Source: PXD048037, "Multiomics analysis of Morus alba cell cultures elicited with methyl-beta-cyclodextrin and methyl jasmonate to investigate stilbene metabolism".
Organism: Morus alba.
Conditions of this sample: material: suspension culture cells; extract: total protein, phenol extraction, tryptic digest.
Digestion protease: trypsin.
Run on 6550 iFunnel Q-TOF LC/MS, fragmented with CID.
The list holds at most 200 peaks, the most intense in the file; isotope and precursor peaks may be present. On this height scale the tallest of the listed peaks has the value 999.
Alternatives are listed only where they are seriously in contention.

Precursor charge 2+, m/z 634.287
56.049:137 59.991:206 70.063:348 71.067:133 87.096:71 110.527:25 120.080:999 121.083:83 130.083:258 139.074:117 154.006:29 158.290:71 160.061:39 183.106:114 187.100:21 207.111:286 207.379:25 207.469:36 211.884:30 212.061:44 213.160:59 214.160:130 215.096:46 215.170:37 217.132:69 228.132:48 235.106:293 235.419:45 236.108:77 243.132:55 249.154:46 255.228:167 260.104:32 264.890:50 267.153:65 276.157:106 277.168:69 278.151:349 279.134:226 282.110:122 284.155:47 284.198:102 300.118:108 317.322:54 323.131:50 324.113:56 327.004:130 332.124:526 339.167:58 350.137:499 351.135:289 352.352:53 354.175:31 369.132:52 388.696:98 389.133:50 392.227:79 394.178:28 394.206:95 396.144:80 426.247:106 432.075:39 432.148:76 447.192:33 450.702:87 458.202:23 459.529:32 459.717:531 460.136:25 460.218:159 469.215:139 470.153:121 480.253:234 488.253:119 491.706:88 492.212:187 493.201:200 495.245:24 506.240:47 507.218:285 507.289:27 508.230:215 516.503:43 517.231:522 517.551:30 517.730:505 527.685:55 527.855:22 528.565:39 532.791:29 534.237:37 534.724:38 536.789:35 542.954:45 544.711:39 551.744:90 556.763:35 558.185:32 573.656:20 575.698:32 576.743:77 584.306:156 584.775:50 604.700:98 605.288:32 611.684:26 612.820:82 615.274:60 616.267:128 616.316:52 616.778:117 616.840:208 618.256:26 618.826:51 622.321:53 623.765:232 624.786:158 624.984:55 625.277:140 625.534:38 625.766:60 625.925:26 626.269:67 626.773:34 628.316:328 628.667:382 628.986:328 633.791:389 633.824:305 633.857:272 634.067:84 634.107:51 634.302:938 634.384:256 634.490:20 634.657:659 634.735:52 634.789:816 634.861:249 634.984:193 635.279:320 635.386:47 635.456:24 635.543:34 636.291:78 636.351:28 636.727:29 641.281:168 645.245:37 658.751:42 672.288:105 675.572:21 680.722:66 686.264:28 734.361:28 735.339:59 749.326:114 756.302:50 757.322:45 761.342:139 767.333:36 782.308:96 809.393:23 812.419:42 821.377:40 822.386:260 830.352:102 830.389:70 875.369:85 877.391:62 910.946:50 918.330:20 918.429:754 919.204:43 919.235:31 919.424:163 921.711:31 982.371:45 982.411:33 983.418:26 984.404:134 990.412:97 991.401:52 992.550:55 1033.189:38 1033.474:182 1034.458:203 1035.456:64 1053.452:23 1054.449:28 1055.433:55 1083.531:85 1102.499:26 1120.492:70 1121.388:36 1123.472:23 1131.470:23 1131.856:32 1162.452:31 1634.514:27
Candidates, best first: {"FSDPSVQNDMK": "confident, 98%"}
Explained intensity: 33%
Cleavages seen: 6 of 10
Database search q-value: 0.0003
Protein: Heat shock cognate 70 kDa protein (L484_025201, W9RUB0)
Protein positions: 81-91
Observed mass: 1266.559 Da
Order taken from the database: S5-Q7, N8-D9, M10-K11
Fragment matches:
mz,ion
70.063,immonium P
120.080,immonium F
121.083,immonium F M+1
130.083,y1-17
207.111,a2
228.132,internal VQ
235.106,b2
236.108,b2 M+1
278.151,y2
300.118,internal SDP
332.124,b3-18
350.137,b3
459.717,y8^2
460.218,y8^2 M+1
507.218,y4
508.230,y9-18^2
517.231,y9^2
517.730,y9^2 M+1
551.744,y10-18^2
615.274,b6-18
618.256,y5-17
625.277,precursor-18^2
625.766,precursor-17^2
626.269,precursor-17^2 M+1
626.773,precursor-17^2 M+2
641.281,internal PSVQND
761.342,b7
821.377,y7
918.429,y8
919.424,y8 M+1
990.412,b9
1120.492,y10